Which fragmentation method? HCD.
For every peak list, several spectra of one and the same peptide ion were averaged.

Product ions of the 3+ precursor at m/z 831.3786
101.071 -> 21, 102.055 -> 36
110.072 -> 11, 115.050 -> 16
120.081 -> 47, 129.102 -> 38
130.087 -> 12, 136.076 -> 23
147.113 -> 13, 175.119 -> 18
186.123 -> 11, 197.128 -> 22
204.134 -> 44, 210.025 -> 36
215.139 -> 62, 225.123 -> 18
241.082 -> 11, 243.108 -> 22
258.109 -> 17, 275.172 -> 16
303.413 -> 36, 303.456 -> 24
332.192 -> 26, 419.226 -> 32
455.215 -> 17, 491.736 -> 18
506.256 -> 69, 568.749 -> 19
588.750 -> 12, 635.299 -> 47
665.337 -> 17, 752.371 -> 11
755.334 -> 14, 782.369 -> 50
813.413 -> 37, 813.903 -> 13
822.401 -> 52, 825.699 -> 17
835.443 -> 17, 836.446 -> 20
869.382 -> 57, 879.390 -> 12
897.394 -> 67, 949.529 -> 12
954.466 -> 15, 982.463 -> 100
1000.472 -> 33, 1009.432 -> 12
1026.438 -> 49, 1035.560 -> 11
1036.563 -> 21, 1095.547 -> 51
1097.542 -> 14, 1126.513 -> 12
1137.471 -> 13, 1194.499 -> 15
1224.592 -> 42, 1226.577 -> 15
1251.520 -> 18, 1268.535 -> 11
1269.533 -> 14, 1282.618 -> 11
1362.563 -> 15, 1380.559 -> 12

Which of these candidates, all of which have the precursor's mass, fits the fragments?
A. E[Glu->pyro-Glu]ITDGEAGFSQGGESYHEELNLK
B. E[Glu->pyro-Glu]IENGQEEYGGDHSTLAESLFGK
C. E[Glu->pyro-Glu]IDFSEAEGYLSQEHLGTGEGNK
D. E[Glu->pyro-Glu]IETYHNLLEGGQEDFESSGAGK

(D)

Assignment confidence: near certain
Matched peaks:
| m/z | ion |
|---|---|
| 982.463 | b8 |
| 506.256 | y6 |
| 897.394 | y9 |
| 869.382 | b7 |
| 1095.547 | b9 |
| 782.369 | y8 |
| 1026.438 | y10 |
| 120.081 | imm(F) |
| 635.299 | y7 |
| 204.134 | y2 |
| 1224.592 | b10 |
| 129.102 | y1-18 |
| 102.055 | imm(E) |
| 419.226 | y5 |
| 332.192 | y4 |
| 136.076 | imm(Y) |
| 243.108 | int(GGQ) |
| 197.128 | a2 |
| 101.071 | imm(Q) |
| 568.749 | y11-18^2+ |
| 1251.520 | y13-17 |
| 225.123 | b2 |
| 491.736 | b8^2+ |
| 258.109 | int(QE) |
| 825.699 | precursor-17^3+ |
| 455.215 | b4 |
| 275.172 | y3 |
| 115.050 | int(GG) |
| 1194.499 | y12-17 |
| 954.466 | a8 |
| 755.334 | b6 |
| 1269.533 | y13 iso1 |
| 147.113 | y1 |
| 1137.471 | y11-17 |
| 1380.559 | y14-17 |
| 130.087 | y1-17 |
| 879.390 | y9-18 |
| 186.123 | y2-18 |
| 1268.535 | y13 |
| 110.072 | imm(H) |